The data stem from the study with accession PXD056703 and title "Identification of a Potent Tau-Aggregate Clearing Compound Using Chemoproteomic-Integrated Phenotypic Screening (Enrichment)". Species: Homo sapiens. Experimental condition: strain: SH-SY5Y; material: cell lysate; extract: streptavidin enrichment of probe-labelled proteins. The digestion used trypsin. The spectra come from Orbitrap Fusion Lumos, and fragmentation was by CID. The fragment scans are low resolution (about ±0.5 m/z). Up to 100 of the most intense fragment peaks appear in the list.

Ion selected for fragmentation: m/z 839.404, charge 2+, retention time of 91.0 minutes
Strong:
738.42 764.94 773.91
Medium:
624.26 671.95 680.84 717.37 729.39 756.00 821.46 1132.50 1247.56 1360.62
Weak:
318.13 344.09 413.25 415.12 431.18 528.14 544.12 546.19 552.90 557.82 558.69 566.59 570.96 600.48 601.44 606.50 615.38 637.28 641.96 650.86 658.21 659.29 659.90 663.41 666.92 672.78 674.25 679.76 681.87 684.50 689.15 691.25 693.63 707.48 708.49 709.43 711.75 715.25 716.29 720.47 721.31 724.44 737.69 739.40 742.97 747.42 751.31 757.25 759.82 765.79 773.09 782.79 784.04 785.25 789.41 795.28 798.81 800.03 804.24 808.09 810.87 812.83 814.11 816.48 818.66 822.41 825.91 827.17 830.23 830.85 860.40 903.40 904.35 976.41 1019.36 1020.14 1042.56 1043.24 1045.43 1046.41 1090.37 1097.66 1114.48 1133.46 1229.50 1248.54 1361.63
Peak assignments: 431.18 y4; 546.19 y5; 624.26 b9++; 659.29 y6; 671.95 b10-H2O++; 674.25 b4; 680.84 b10++; 729.39 y11-H2O++ or b11-H2O++; 738.42 y11++ or b11++; 764.94 b12-H2O++; 773.91 b12++; 789.41 b5; 904.35 b6; 1019.36 b7; 1114.48 b8-H2O; 1132.50 b8; 1133.46 b8 13C; 1229.50 b9-H2O; 1247.56 b9; 1248.54 b9 13C; 1360.62 b10
Best match: SDNK[TMT6plex]DDDIDIDAI (confidence 99%)
PTMs: a TMT 6/10/11-plex tag on K4
Elemental formula: C66[13C]4H113N16[15N]O30
Explained intensity: 58%
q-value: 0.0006
Source protein: Eukaryotic translation initiation factor 5 (EIF5, P55010)
Position in protein: 419-431
Measured neutral mass: 1676.793 Da
Order taken from the database: S1-K4, D11-A12